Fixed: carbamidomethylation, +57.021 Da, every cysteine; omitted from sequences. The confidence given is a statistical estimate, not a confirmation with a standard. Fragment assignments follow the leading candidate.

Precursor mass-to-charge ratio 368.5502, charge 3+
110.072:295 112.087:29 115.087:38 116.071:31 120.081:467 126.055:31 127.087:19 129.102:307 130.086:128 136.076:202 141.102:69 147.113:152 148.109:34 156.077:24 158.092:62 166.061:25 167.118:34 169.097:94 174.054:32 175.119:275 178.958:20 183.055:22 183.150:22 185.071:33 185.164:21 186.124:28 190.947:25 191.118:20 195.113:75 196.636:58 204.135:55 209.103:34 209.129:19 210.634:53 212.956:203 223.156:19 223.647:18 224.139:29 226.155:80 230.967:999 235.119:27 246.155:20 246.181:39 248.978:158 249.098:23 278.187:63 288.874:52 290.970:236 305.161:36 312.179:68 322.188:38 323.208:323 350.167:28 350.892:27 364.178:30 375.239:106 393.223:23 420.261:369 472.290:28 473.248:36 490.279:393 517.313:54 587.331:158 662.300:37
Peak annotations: [(175.12, "y1 +R"), (322.19, "y2 +F"), (393.22, "y3 +A"), (490.28, "y4 +P"), (587.33, "y5 +P"), (226.16, "b2 +KP"), (323.21, "b3 +P"), (420.26, "b4 +P"), (210.63, "b4++"), (517.31, "b5 +P"), (158.09, "y1-NH3"), (305.16, "y2-NH3"), (473.25, "y4-NH3"), (209.13, "b2-NH3"), (112.09, "imm R-NH3"), (120.08, "imm F")]
Putative IDs:
#1 KPPPPPPAFR (prob. 99%)
Formula: C54H82N14O11
Intensity explained: 37%
Bonds covered: 8 of 9
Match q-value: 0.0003

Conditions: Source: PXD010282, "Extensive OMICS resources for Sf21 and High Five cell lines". Species listed for the study: Spodoptera frugiperda and Trichoplusia ni. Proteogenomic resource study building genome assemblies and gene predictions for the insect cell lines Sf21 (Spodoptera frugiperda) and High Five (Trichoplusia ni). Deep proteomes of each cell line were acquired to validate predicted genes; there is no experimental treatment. Conditions of this sample: strain: Sf21; material: cells; extract: tryptic peptides, high pH reversed-phase prefractionated; method: MaxQuant Andromeda peak list, HCD FTMS. Cleaved with trypsin. Where isotope peaks gave a fragment's charge, it was converted to its singly charged m/z.